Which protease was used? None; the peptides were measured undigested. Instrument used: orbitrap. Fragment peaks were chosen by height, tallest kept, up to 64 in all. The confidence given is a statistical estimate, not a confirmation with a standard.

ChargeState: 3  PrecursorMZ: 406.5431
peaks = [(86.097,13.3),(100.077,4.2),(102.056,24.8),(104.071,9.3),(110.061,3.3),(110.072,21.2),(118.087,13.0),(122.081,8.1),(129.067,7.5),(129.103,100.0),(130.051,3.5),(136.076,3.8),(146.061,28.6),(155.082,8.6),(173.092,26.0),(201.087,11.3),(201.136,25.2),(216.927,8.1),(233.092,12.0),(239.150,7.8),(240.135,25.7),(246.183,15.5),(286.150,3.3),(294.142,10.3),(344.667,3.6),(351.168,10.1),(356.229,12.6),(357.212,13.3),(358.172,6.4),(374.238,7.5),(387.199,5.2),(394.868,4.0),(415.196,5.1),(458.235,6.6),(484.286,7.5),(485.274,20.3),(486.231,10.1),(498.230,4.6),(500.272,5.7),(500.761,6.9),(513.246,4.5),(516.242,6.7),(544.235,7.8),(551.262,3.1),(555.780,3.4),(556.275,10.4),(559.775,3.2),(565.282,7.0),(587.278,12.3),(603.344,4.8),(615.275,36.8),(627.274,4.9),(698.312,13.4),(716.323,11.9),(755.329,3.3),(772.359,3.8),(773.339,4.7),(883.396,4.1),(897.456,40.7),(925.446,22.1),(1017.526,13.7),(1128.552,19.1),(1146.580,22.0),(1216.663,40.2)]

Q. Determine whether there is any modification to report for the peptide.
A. No, there is none to report.

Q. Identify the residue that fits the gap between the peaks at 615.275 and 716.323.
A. For a gap of 101.048, the match is threonine (T), with residue mass 101.048.

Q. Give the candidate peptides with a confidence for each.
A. AEREETQQKV
Confidence: 0.99

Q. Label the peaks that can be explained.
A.
100.08,y1-H2O+
102.06,imm. E
118.09,y1+
173.09,a2+
201.09,b2+
246.18,y2+
356.23,y3-H2O+
357.21,y3-NH3+
358.17,int(TQQ)
374.24,y3+
415.20,int(ERE)
458.24,a4+
484.29,y4-H2O+
485.27,y4-NH3+
486.23,b4+
500.27,y8-H2O++
500.76,y8-NH3++
516.24,int(REET)
544.24,int(EREE)
565.28,y9-NH3++
587.28,a5+
603.34,y5+
615.28,b5+
698.31,b6-H2O+
716.32,b6+
1017.53,y8+
1128.55,y9-H2O+
1146.58,y9+